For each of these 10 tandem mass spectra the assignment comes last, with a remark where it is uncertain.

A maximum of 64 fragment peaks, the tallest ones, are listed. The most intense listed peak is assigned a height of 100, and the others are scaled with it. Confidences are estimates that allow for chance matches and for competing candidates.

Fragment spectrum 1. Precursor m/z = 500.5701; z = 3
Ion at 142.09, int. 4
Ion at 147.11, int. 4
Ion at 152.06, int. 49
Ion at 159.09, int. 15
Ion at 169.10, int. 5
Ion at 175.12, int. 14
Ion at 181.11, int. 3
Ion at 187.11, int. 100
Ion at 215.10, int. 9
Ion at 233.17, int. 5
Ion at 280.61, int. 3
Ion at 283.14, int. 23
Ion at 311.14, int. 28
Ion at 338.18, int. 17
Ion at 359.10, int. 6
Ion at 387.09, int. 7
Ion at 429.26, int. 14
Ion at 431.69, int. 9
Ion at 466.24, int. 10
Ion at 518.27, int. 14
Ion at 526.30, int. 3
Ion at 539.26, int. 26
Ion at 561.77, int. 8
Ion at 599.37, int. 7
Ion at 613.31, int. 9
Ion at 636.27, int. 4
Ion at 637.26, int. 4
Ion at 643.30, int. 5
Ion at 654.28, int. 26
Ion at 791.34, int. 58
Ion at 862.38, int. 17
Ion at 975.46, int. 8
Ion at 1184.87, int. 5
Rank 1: DVYFLAHN[Deamidated]SNYR (95%)
Source protein: Uncharacterized protein F23B12.7 (F23B12.7, Q19753); Position in protein: 429-440; Observed mass: 1498.688 Da
Peak labels:
a(2)	187.11
y(6)	791.34
internal YF	311.14
y(5)	654.28
y(4)	539.26
internal YF-CO	283.14
y(7)	862.38
y(2)	338.18
y(1)	175.12
b(2)	215.10
y(7)++	431.69
y(8)	975.46
y(9)++	561.77
y(10)++	643.30
y(5)-H2O	636.27
y(5)-NH3	637.26

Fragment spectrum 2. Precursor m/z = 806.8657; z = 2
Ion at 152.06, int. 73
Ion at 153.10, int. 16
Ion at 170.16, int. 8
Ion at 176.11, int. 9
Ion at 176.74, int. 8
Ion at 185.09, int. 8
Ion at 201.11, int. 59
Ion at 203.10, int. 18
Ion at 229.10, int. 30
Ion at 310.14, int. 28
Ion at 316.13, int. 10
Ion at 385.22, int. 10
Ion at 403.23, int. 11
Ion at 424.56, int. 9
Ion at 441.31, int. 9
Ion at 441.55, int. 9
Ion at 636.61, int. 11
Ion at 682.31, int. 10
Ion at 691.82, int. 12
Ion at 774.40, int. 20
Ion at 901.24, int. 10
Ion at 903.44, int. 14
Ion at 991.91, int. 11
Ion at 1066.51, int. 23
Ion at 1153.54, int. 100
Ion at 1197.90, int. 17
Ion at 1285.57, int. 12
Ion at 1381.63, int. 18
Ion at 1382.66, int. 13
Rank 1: ETPMSYEEIEQQK at M+1 (99%)
Source protein: Putative RNA exonuclease pqe-1 (pqe-1, Q10124); Position in protein: 997-1009; Observed mass: 1611.717 Da (M+1 peak)
Peak labels:
y(9)	1153.54
internal PM-CO	201.11
internal PM	229.10
b(3)-H2O	310.14
y(8)	1066.51
y(6)	774.40
y(11)	1381.63
a(2)	203.10
y(7)	903.44
y(3)	403.23
internal PMS	316.13
y(11)-H2O++	682.31
y(3)-H2O	385.22

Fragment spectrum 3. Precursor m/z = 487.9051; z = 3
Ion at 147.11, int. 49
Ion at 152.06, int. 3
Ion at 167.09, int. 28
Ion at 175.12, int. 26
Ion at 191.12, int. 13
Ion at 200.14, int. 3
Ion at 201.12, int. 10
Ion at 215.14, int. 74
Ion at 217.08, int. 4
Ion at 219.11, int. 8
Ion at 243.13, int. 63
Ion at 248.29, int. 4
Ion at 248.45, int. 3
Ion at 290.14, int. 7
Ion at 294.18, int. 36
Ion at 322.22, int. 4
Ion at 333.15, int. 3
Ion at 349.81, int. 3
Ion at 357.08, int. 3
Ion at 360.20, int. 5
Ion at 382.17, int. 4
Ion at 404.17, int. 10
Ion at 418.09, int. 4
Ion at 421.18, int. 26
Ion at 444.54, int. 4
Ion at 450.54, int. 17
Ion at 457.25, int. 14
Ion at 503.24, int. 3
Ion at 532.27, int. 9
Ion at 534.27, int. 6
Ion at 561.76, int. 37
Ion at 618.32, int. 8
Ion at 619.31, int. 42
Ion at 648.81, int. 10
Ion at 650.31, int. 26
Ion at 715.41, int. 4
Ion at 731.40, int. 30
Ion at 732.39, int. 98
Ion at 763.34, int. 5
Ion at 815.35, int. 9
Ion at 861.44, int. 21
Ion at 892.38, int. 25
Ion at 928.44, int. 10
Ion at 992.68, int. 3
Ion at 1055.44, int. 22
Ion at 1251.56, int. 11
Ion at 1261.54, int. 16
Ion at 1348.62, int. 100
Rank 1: IPEH[Carbamidomethyl]INDEYFK (75%)
Observed mass: 1460.693 Da
Peak labels:
y(10)	1348.62
y(1)	147.11
y(8)++	561.76
y(2)	294.18
internal PEH[Carbamidomethyl]	421.18
y(3)	457.25
y(9)	1251.56
y(7)	928.44
b(4)	534.27
internal PEH[Carbamidomethyl]IND	763.34

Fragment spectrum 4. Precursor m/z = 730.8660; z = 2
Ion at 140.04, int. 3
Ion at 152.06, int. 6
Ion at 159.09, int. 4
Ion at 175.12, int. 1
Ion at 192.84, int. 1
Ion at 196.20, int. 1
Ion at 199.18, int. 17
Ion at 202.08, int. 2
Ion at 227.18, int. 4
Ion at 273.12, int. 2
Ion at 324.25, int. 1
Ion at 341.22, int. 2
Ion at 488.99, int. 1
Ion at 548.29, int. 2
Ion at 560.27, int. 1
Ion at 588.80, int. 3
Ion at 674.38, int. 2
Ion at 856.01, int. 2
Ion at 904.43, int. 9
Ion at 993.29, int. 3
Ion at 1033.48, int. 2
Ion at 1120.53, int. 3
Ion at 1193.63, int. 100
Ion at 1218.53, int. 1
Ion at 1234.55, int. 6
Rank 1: IINSEN[Deamidated]DSNVNLK (80%)
Observed mass: 1459.717 Da
Peak labels:
a(2)	199.18
y(8)	904.43
y(11)	1234.55
b(2)	227.18
y(10)	1120.53
b(3)	341.22
y(6)	674.38
y(9)	1033.48

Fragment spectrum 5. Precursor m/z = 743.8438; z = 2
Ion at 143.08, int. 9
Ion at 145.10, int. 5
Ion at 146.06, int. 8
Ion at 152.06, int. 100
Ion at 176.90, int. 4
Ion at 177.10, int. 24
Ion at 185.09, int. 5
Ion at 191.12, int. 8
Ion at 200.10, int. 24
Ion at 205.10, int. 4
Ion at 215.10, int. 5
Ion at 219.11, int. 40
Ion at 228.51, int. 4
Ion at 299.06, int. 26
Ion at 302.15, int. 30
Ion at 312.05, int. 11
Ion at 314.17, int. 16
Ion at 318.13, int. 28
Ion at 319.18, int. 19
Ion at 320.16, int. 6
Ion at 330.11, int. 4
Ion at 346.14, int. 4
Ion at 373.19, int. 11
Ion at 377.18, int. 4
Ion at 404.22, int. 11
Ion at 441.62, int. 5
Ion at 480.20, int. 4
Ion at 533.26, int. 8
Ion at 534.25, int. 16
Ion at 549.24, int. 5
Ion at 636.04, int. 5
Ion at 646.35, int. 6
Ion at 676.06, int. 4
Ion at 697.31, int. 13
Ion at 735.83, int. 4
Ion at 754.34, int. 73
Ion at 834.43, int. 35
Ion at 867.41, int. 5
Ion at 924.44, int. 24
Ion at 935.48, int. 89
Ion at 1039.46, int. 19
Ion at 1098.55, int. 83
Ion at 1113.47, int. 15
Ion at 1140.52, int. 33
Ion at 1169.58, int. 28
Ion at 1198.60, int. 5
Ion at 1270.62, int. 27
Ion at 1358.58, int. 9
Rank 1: AAGFTDGLGYGDNTK (99%)
Source protein: Probable glycerol-3-phosphate dehydrogenase 2 (gpdh-2, P34517); Position in protein: 254-268; Observed mass: 1485.673 Da
Peak labels:
y(7)	754.34
y(11)	1140.52
b(3)	200.10
y(9)	924.44
y(10)	1039.46
y(5)	534.25
y(6)	697.31
b(2)	143.08
internal AGFT	377.18

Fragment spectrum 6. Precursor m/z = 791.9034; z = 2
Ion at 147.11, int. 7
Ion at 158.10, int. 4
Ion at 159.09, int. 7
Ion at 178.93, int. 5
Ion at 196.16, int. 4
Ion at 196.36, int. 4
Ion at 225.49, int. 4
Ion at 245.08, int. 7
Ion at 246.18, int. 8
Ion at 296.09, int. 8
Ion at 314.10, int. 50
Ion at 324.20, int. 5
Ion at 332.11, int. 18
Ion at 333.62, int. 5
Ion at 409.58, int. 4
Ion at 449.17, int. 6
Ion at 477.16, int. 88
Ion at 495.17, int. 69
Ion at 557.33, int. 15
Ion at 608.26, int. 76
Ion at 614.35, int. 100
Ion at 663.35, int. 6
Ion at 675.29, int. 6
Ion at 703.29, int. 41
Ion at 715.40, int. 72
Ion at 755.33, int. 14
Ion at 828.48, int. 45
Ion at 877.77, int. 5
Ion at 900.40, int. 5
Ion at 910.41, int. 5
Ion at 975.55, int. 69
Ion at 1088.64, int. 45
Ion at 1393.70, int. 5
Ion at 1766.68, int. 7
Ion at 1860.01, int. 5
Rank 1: [Formyl]-DTSYLFITGPDVVK (85%)
Source protein: Propionyl-CoA carboxylase beta chain, mitochondrial (pccb-1, Q20676); Position in protein: 215-228; Observed mass: 1581.792 Da
Peak labels:
y(6)	614.35
b(4)-H2O	477.16
b(5)	608.26
y(7)	715.40
y(9)	975.55
b(4)	495.17
b(3)-H2O	314.10
y(8)	828.48
y(10)	1088.64
b(3)	332.11
y(5)	557.33
b(6)	755.33
y(2)	246.18
b(2)	245.08
y(1)	147.11

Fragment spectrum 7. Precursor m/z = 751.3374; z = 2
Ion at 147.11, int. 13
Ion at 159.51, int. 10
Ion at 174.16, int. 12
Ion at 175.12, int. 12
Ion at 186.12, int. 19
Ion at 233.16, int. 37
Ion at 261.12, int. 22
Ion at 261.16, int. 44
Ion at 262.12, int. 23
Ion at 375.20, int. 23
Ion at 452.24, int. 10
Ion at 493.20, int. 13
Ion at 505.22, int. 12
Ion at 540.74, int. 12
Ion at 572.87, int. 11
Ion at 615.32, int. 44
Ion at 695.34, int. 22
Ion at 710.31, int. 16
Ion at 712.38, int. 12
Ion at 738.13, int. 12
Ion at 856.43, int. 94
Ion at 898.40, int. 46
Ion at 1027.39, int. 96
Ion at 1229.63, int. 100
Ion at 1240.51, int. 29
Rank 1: LFNVSDDAEYGDR at M+1 (75%)
Observed mass: 1500.660 Da (M+1 peak)
Peak labels:
y(9)	1027.39
b(2)	261.16
a(2)	233.16
y(11)	1240.51
b(3)	375.20
y(6)	710.31
y(4)-NH3	493.20
y(1)	175.12

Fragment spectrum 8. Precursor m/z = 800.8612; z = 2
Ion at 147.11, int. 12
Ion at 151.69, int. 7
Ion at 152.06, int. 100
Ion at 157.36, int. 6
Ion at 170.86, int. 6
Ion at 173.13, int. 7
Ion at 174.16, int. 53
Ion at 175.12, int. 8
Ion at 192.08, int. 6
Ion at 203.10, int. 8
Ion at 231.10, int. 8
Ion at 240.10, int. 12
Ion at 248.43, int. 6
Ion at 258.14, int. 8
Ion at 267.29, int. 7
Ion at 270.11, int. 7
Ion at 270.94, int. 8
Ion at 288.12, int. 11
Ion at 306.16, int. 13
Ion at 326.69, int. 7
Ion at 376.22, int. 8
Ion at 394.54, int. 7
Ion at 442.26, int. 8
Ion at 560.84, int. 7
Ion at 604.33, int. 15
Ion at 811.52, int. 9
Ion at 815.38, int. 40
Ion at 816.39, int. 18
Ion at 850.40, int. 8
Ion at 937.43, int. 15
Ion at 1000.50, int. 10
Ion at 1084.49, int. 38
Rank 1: TEGEVFSGC[Carbamidomethyl]IVDMR at M+1 (99%)
Source protein: RNA-directed RNA polymerase (ego-1, G5EBQ3); Position in protein: 1181-1194; Observed mass: 1599.708 Da (M+1 peak)
Peak labels:
y(9)	1084.49
y(8)	937.43
y(2)	306.16
b(3)	288.12
a(2)	203.10
y(1)	175.12
b(2)	231.10
y(7)	850.40
b(3)-H2O	270.11

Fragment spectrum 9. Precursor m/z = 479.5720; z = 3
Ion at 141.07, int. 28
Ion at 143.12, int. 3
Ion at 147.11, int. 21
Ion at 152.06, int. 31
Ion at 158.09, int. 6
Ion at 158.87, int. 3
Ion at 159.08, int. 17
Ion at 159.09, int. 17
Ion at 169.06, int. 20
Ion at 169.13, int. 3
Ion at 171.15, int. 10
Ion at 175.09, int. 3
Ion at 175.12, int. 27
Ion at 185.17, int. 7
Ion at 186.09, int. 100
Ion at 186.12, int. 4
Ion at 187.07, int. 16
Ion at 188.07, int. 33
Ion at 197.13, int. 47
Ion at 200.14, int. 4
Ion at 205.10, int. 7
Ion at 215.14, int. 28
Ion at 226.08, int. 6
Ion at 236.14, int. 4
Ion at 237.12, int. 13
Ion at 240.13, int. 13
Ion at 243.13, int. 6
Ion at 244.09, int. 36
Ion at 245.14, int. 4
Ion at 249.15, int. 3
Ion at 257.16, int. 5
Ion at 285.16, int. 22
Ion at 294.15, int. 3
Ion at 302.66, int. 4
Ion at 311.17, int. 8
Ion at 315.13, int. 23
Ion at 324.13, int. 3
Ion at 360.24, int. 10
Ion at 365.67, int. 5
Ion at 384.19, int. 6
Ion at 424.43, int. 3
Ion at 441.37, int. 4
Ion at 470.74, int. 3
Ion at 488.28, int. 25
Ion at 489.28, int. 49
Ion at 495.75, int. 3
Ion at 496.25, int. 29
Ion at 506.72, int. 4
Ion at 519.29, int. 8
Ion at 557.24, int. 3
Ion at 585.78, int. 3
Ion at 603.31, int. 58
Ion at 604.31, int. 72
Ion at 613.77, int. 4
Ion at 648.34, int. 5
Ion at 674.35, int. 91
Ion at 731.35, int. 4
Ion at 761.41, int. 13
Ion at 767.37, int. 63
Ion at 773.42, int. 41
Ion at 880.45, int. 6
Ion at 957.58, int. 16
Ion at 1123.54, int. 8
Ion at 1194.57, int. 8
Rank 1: ELADQIYN[Deamidated]EGRK (99%)
Observed mass: 1435.694 Da
Peak labels:
y(5)	604.31
y(6)	767.37
y(4)	489.28
y(8)-NH3++	496.25
a(2)	215.14
internal ADQ	315.13
y(1)	147.11
y(3)	360.24
y(10)	1194.57
y(9)	1123.54
b(2)	243.13
y(6)++	384.19
y(7)	880.45
y(5)++	302.66
y(4)-H2O++	236.14
y(4)++	245.14
y(8)-H2O++	495.75

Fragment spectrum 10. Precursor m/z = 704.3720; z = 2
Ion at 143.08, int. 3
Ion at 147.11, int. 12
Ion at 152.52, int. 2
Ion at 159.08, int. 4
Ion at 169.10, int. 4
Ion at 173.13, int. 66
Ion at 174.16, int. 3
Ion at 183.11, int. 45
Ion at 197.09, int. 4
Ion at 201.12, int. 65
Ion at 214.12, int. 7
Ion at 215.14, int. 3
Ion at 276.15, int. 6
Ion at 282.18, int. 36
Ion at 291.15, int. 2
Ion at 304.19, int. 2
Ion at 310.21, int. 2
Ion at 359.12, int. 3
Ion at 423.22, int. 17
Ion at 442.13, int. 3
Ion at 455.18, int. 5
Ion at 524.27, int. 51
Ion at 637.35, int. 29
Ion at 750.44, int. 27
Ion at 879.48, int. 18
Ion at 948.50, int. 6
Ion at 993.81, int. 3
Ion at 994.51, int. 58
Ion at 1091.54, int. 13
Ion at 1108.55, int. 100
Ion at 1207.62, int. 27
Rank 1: VTVNN[Deamidated]EIITFEK (98%)
Source protein: Acetyl-CoA carboxylase (pod-2, H2L0M0); Position in protein: 782-793; Observed mass: 1406.729 Da
Peak labels:
y(9)	1108.55
a(2)	173.13
b(2)	201.12
y(8)	994.51
y(4)	524.27
b(2)-H2O	183.11
b(3)-H2O	282.18
y(5)	637.35
y(10)	1207.62
y(6)	750.44
y(7)	879.48
y(3)	423.22
y(1)	147.11
internal VN	214.12
y(2)	276.15
internal NN[Deamidated]E	359.12
internal IT	215.14

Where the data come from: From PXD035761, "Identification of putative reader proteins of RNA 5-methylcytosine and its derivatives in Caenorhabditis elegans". In terms of species, the sample is from Caenorhabditis elegans. Digestion was done with trypsin. Instrument = Q Exactive. Fragment m/z values are singly charged equivalents where a charge could be assigned, and as recorded otherwise.